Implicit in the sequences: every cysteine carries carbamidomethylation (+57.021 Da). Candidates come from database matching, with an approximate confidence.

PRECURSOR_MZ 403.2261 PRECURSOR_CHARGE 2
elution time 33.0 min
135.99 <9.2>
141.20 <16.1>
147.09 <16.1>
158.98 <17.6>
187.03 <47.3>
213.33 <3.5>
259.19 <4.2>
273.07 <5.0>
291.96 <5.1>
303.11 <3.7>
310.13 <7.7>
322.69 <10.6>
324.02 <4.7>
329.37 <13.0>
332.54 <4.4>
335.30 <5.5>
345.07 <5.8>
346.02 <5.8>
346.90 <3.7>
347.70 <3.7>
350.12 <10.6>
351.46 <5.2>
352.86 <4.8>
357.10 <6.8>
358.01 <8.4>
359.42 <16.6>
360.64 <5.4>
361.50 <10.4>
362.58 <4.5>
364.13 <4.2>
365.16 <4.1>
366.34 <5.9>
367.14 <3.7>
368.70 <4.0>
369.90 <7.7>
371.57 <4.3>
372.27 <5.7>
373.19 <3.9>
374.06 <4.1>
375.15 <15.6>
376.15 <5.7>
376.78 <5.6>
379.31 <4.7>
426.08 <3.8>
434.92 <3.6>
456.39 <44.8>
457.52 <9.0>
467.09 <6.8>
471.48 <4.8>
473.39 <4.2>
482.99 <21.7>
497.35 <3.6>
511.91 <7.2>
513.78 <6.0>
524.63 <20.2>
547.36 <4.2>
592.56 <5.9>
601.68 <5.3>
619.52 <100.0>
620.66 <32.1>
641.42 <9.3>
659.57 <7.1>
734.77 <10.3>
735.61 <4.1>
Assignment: ADYPLVK (0.95)
Bond coverage: 4 of 6
Protein match: Zona pellucida glycoprotein 1 (ZP1, A0A8V0Z7G6)
Taxon: Gallus gallus
Peptide ends: one end was not made by the enzyme
Order taken from the database: A1-D2, L5-V6
Peak identities:
mz,ion
135.99,immonium Y
147.09,y1
158.98,a2
187.03,b2
350.12,b3
359.42,y3
456.39,y4
457.52,y4 iso1
619.52,y5
620.66,y5 iso1
641.42,b6-H2O
659.57,b6

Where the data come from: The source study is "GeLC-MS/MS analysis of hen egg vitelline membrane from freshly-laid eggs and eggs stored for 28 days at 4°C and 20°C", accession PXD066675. Sample species: Gallus gallus. Recorded for this sample: strain: Lohmann Tradition laying hens; material: egg vitelline membrane; time: 28 days storage; treatment: storage at 4 °C. The peptides come from proteins digested with trypsin. Source instrument: LTQ Orbitrap Velos. Fragments were measured at unit resolution, so match them within 0.5 m/z.